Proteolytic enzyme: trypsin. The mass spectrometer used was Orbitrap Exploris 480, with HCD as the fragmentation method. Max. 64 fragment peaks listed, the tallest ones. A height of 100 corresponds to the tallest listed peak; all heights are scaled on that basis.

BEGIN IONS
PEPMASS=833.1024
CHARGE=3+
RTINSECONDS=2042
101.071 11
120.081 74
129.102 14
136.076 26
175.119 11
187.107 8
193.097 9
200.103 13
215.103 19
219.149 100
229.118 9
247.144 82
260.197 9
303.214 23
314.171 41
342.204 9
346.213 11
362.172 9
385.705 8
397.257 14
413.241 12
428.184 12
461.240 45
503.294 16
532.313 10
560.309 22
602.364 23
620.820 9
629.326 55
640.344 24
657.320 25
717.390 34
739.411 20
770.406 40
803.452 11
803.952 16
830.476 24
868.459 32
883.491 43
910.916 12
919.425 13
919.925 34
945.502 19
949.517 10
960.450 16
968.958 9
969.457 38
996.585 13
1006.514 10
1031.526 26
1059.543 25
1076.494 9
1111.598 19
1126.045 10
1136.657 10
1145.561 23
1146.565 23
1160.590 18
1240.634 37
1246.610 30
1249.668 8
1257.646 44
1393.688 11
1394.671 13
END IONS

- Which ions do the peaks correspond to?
  175.12 y1, 503.29 y4, 602.36 y5, 717.39 y6, 830.48 y7, 945.50 y8, 1059.54 y9, 1160.59 y10, 1257.65 y11, 629.33 y11 2+, 657.32 b6, 770.41 b7, 385.71 b7 2+, 883.49 b8, 996.59 b9, 1111.60 b10, 1240.63 b11, 620.82 b11 2+, 342.20 int LLD

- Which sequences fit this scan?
    KEEGNVLLLDEPTNDLDVNTLR (confident, 99%)